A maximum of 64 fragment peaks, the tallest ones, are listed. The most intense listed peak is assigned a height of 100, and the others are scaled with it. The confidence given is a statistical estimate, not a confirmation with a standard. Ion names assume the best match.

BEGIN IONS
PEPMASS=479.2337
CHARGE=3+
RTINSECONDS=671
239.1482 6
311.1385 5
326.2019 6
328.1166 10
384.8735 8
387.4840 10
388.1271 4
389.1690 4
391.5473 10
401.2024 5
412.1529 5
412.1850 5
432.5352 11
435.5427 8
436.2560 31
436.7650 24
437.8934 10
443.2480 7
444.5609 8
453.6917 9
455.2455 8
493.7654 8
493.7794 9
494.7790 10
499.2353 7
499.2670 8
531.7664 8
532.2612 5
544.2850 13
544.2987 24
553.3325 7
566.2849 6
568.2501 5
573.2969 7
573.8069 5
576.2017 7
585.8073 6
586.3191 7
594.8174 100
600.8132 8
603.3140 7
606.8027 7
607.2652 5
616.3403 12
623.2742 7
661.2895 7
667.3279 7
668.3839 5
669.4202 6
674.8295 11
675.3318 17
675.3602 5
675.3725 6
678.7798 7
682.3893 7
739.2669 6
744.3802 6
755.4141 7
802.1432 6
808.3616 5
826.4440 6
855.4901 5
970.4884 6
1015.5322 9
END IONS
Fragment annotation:
y6+	616.3403
y8++ +VR	436.2560
y9++ +D	493.7794
y10++ +T	544.2987
y11++ +T	594.8174
y12++ +C[Carbamidomethyl]	674.8295
y7-NH3+	755.4141
y11-H2O++	585.8073
y12++ 13C	675.3318
Putative peptide: SC[Carbamidomethyl]TTDVRPISGSR (prob. 0.99)
Modifications: carbamidomethylation on C2
Bonds covered: 6 of 12
Source protein: Tripartite motif-containing protein 26 (TRIM26, Q12899)
Protein's organism: Homo sapiens
Neutral mass: 1434.679 Da
Order taken from the database: V6-R7, P8-R13

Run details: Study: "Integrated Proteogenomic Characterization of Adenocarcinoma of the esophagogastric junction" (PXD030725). Sample origin: Homo sapiens. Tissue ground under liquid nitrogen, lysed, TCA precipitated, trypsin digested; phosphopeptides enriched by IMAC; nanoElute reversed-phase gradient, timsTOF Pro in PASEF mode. The sample: material: esophagogastric junction tissue. Proteins were subjected to digestion with trypsin.